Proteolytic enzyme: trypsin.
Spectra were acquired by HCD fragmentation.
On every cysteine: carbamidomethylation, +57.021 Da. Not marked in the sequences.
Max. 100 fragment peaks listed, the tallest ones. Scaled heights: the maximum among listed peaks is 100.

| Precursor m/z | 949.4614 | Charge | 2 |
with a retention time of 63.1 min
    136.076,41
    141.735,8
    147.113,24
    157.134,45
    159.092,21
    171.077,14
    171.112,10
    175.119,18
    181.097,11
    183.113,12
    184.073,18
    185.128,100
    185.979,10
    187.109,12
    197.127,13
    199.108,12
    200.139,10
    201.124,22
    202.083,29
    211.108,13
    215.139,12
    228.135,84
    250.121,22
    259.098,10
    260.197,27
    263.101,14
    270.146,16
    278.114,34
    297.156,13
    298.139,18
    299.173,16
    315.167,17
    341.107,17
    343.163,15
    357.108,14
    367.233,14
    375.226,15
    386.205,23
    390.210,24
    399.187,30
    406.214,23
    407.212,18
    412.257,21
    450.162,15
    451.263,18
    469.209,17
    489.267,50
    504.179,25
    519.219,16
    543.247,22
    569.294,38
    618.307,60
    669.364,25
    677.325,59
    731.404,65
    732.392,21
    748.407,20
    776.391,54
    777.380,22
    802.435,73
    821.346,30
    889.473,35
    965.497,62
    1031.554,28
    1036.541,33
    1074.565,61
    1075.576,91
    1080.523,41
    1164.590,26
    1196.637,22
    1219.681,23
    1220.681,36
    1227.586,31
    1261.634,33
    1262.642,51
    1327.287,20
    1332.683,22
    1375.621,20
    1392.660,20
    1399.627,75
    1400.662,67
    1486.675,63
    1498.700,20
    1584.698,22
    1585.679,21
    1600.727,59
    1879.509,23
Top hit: LAINSGDFDYALENDIK [99%]
Mods: none
Calculated mass: 1896.9105 Da
Order not shown by the fragments: L1-A2, G6-D7
Assigned peaks: {"147.113": "y1", "260.197": "y2", "375.226": "y3", "489.267": "y4", "618.307": "y5", "731.404": "y6", "802.435": "y7", "965.497": "y8", "1080.523": "y9", "1227.586": "y10", "1399.627": "y12", "1486.675": "y13", "1600.727": "y14", "185.128": "b2", "412.257": "b4", "157.134": "a2", "297.156": "internal INS-H2O", "299.173": "internal AIN", "315.167": "internal INS", "343.163": "internal NDI", "386.205": "internal AINS", "136.076": "imm(Y)"}